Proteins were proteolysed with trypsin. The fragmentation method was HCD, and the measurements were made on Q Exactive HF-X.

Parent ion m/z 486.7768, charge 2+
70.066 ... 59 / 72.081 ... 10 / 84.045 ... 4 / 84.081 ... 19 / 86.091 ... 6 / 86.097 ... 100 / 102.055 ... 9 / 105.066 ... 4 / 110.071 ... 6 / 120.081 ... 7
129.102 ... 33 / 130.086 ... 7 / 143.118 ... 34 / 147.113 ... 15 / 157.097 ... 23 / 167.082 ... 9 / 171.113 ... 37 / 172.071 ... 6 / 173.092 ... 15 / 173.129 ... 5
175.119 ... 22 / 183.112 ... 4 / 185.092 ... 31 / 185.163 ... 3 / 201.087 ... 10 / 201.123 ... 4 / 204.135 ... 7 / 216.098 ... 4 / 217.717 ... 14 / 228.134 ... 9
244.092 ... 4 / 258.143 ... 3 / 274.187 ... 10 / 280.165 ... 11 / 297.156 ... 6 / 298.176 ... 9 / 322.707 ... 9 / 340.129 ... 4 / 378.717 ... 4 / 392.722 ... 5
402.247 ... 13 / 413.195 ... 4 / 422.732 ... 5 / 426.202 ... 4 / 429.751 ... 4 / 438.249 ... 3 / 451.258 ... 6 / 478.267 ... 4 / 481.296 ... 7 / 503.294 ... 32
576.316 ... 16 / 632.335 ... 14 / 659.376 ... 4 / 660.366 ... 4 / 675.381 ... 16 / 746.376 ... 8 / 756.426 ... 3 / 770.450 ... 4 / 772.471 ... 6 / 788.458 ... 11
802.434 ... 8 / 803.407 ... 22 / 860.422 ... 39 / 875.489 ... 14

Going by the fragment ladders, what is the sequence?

Given a precursor m/z of 486.7768 and a charge of 2+, the neutral mass equals 971.539 Da.

Starting from water plus a proton (19.018), the y series reads from the C-terminus:
y1 147.113: +128.095 = K
y2 204.135: +57.022 = G
y 576.316: +372.181 = a gap that this step does not resolve
y 675.381: +99.065 = V
y 788.458: +113.077 = L/I
y 875.489: +87.031 = S
Last y ion to MH+: 97.06 = P

The b ions, taken from the N-terminus, build up from a proton (1.007):
b2 185.092: +184.085 = possibly P + S
b3 298.176: +113.084 = L/I

Putting the steps together: PSLV[372.181 Da]GK. This is not a full sequence. Each L may be isoleucine.

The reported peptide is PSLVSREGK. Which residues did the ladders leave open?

SRE accounts for the 372.181 gap (calc. 372.176).
Whole peptide: calculated 971.540 Da, measured 971.539.

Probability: 99%
Assignments: immonium P 70.066; immonium V 72.081; immonium E-H2O 84.045; immonium K-NH3 84.081; immonium L/I 86.097; immonium E 102.055; y1-H2O 129.102; y1-NH3 130.086; y1 147.113; a2 157.097; b2-H2O 167.082; internal SL-CO 173.129; internal SL-H2O 183.112; b2 185.092; internal SL 201.123; y2 204.135; b3-H2O 280.165; b3 298.176; y8²⁺ 438.249; p-NH3²⁺ 478.267; y5 576.316; y6 675.381; y7-H2O 770.450; y7 788.458; y8 875.489